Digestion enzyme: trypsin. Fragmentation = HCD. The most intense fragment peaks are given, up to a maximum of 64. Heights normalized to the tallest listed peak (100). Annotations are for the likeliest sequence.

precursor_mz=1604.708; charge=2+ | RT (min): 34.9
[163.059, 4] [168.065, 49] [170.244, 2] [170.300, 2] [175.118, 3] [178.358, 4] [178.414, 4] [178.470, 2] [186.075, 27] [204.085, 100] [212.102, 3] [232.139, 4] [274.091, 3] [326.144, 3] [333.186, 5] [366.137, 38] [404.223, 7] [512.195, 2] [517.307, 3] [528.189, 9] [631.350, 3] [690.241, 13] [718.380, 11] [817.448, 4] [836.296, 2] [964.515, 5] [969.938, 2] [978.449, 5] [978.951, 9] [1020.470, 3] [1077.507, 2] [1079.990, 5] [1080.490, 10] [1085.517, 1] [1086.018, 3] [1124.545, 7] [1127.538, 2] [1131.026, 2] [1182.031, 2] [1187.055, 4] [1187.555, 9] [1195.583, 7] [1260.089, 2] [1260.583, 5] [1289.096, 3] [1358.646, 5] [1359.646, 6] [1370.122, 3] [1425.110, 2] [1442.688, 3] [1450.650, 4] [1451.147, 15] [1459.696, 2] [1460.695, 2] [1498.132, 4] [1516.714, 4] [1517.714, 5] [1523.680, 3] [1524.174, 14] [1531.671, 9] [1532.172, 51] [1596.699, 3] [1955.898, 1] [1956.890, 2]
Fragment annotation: y1 (175.12), y2 (232.14), y3 (333.19), y4 (404.22), y5 (517.31), y6 (631.35), y7 (718.38), y8 (817.45), y9 (964.52), y10 (1124.55), y11 (1195.58), y12 (1358.65), y13 (1459.70), y14 (1516.71), y18 (1955.90), y18++ (978.45), y18-NH3++ (969.94), HexNAc-2H2O oxonium (168.07), HexNAc-H2O oxonium (186.08), HexNAc oxonium (204.09), HexHexNAc oxonium (366.14), HexHexNAcFuc oxonium (512.20), Hex2HexNAc oxonium (528.19), Y0++ (1085.52), Y1++ (1187.06), Y1+Fuc++ (1260.09), Y4++ (1450.65), Y5++ (1531.67), int PN (212.10), int PNN (326.14), y18++ isotope (978.95), Y0++ isotope (1086.02), Y1++ isotope (1187.56), Y1+Fuc++ isotope (1260.58), y12 isotope (1359.65), y13 isotope (1460.70), y14 isotope (1517.71), y18 isotope (1956.89)
Likeliest peptide: ITPNNNGTYAC(+57.02)FVSNLATGR carrying about 1038 Da of N-glycan of unsettled composition
Assignment confidence: probable, 90%
Other candidates: nothing close
Measured neutral mass: 3207.401 Da